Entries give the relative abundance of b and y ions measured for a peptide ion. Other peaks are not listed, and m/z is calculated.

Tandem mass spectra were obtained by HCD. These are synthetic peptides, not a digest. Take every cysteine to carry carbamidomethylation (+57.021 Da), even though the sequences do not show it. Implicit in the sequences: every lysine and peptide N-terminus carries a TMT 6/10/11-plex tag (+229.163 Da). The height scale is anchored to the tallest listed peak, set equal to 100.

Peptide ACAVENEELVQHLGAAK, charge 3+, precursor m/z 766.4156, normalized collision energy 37
(575.371 100) [y4] (688.456 43) [y5] (631.344 37) [b4] (1132.514 26) [b8] (447.313 25) [y2]
(376.276 24) [y1] (760.386 24) [b5] (532.275 20) [b3] (825.514 16) [y6] (518.350 15) [y3]
(413.261 12) [y6^2+] (1245.598 12) [b9] (874.429 11) [b6] (1003.472 11) [b7] (461.238 9) [b2]
(301.207 8) [b1] (1344.667 7) [b10] (953.573 4) [y7] (1472.725 4) [b11] (805.396 2) [b12^2+]
(1052.641 2) [y8] (224.160 1) [y2^2+]

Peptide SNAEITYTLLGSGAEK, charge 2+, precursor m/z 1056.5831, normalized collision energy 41
(631.325 100) [b4] (376.276 43) [y1] (744.409 39) [b5] (777.430 35) [y6] (431.245 30) [b2]
(845.457 28) [b6] (502.282 21) [b3] (890.514 21) [y7] (1109.568 20) [b8] (505.318 17) [y2]
(317.202 16) [b1] (633.377 16) [y4] (720.409 14) [y5] (1008.520 13) [b7] (1104.646 11) [y9]
(1003.599 10) [y8] (1267.710 9) [y10] (576.355 8) [y3] (1368.757 8) [y11] (1222.652 2) [b9]

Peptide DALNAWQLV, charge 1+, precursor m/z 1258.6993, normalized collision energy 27
(1028.536 100) [b7] (1141.620 87) [b8] (714.398 82) [b5] (900.478 77) [b6] (643.361 39) [b4]
(529.318 30) [b3] (416.234 13) [b2] (345.197 12) [b1] (914.509 2) [y8] (359.229 1) [y3]
(545.308 1) [y4]

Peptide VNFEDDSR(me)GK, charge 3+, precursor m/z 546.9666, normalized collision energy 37
(345.727 100) [y4^2+] (403.240 24) [y5^2+] (949.446 22) [b6] (433.297 19) [y2] (834.419 10) [b5]
(443.282 9) [b2] (329.239 7) [b1] (655.831 6) [y9^2+] (460.754 5) [y6^2+] (590.350 5) [b3]
(719.393 5) [b4] (376.276 4) [y1] (598.809 2) [y8^2+] (1036.479 2) [b7] (302.211 1) [y3^2+]

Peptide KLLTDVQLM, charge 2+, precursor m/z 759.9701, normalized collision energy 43
(515.339 100) [b5^2+] (1029.671 11) [b5] (564.873 7) [b6^2+] (587.428 7) [b1] (150.058 6) [y1]
(457.826 5) [b4^2+] (628.903 5) [b7^2+] (700.512 3) [b2] (263.142 2) [y2] (813.596 2) [b3]
(1128.739 1) [b6]

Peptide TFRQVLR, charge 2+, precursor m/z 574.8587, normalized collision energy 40
(175.119 100) [y1] (331.218 11) [b1] (487.803 11) [b6^2+] (634.387 11) [b3] (515.330 10) [y4]
(431.261 8) [b5^2+] (861.514 8) [b5] (288.203 7) [y2] (478.286 7) [b2] (381.727 5) [b4^2+]
(387.271 5) [y3] (762.446 4) [b4] (818.500 4) [y6] (409.753 2) [y6^2+]

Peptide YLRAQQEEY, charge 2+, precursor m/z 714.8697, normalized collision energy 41
(393.234 100) [b1] (506.318 74) [b2] (733.456 49) [b4] (182.081 47) [y1] (559.811 36) [b7^2+]
(1036.506 34) [y8] (431.261 26) [b5^2+] (861.514 26) [b5] (495.290 15) [b6^2+] (624.333 13) [b8^2+]
(923.422 13) [y7] (662.419 11) [b3] (367.232 9) [b4^2+] (1118.616 9) [b7]

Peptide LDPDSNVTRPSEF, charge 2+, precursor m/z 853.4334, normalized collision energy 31
(458.281 100) [b2] (1248.585 67) [y11] (1036.506 28) [y9] (670.361 23) [b4] (614.330 19) [b9^2+]
(343.254 15) [b1] (770.894 10) [b12^2+] (479.214 8) [y4] (1363.612 6) [y12] (871.436 5) [b6]
(757.393 4) [b5] (970.504 4) [b7] (635.315 2) [y5] (736.362 2) [y6] (835.431 2) [y7]
(1071.552 2) [b8] (706.373 1) [b11^2+]

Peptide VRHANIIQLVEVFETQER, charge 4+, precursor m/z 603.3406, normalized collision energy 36
(581.356 100) [b8^2+] (637.898 61) [b9^2+] (751.954 36) [b11^2+] (809.379 35) [y6] (517.327 28) [b7^2+]
(662.310 22) [y5] (533.268 21) [y4] (1037.490 21) [y8] (687.433 19) [b10^2+] (460.785 18) [b6^2+]
(175.119 13) [y1] (908.447 12) [y7] (387.907 4) [b8^3+] (404.243 4) [b5^2+] (432.220 4) [y3]
(801.488 4) [b12^2+] (1033.647 4) [b7] (304.162 3) [y2] (329.239 2) [b1] (1136.558 2) [y9]
(1161.705 2) [b8] (485.340 1) [b2] (807.479 1) [b5] (920.563 1) [b6]

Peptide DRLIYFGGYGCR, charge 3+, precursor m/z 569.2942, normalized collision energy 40
(175.119 100) [y1] (669.277 99) [y6] (251.153 71) [b2^2+] (816.346 70) [y7] (576.324 58) [b8^2+]
(979.409 52) [y8] (345.197 20) [b1] (445.768 20) [b5^2+] (1151.641 20) [b8] (612.256 19) [y5]
(681.343 18) [y11^2+] (1205.577 18) [y10] (686.367 17) [b10^2+] (547.813 16) [b7^2+] (1092.493 15) [y9]
(392.171 14) [y3] (364.237 12) [b4^2+] (657.856 11) [b9^2+] (307.695 10) [b3^2+] (519.303 10) [b6^2+]
(501.298 9) [b2] (555.234 9) [y4] (727.466 7) [b4] (890.530 7) [b5] (278.121 6) [y4^2+]
(335.150 5) [y2] (614.382 5) [b3]

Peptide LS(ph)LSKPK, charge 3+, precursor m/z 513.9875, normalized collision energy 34
(515.855 100) [y5^2+] (473.328 64) [y2] (459.313 37) [y4^2+] (343.254 28) [b1] (415.797 28) [y3^2+]
(534.317 28) [b5^2+] (376.276 18) [y1] (510.253 10) [b2] (599.354 8) [y6^2+]